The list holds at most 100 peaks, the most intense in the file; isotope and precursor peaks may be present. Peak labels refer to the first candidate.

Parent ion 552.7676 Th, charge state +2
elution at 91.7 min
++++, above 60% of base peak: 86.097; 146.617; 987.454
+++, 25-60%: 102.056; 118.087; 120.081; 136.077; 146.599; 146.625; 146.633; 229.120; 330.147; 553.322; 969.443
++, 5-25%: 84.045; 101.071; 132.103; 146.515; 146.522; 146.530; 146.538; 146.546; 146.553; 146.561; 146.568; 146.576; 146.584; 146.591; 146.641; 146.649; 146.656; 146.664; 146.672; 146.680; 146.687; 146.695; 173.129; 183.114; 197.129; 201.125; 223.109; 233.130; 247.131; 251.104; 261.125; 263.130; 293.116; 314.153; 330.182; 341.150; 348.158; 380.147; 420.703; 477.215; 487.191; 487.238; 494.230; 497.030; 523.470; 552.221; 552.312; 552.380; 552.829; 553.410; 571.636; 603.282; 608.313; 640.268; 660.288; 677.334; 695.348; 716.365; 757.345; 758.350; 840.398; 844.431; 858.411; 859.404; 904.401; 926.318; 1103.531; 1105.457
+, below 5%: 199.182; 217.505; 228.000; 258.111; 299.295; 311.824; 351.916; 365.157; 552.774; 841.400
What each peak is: Imm-E-18 at 84.045 | Imm-L/I at 86.097 | Imm-E at 102.056 | y1 at 118.087 | Imm-F at 120.081 | Imm-Y at 136.077 | a2 at 173.129 | b2-18 at 183.114 | b2 at 201.125 | y2-18 at 229.120 | y2 at 247.131 | int(PYS-18) at 330.147 | b3-18 at 330.182 | int(PYS) at 348.158 | int(SYE) at 380.147 | precursor^2+ at 552.774 | b5 at 608.313 | int(PYSYE) at 640.268 | y5 at 660.288 | b6-18 at 677.334 | b6 at 695.348 | y6 at 757.345 | y6 13C at 758.350 | b7-18 at 840.398 | b7-18 13C at 841.400 | b7 at 858.411 | b8-18 at 969.443 | b8 at 987.454
Top hit: LSFPYSYEV
Posterior probability: 0.99
Modifications: none
Monoisotopic mass: 1103.5175 Da
Mass error: +2.8 ppm
Protein: Fibronectin type III domain-containing protein 3B (FNDC3B, Q53EP0)
Protein's organism: Homo sapiens
Neutral mass: 1103.521 Da

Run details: organism=Homo sapiens. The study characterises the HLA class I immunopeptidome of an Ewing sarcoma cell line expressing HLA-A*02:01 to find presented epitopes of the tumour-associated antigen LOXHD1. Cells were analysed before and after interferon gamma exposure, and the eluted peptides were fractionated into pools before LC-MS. Conditions of this sample: run type: fraction series; strain: SK-N-MC expressing HLA-A*02:01; material: cells; health: Ewing sarcoma; treatment: untreated; extract: HLA class I peptides (bb7.2 immunoprecipitation); fraction: 8. Proteolytic digestion was not part of the sample preparation. The instrument in this experiment was Orbitrap Fusion.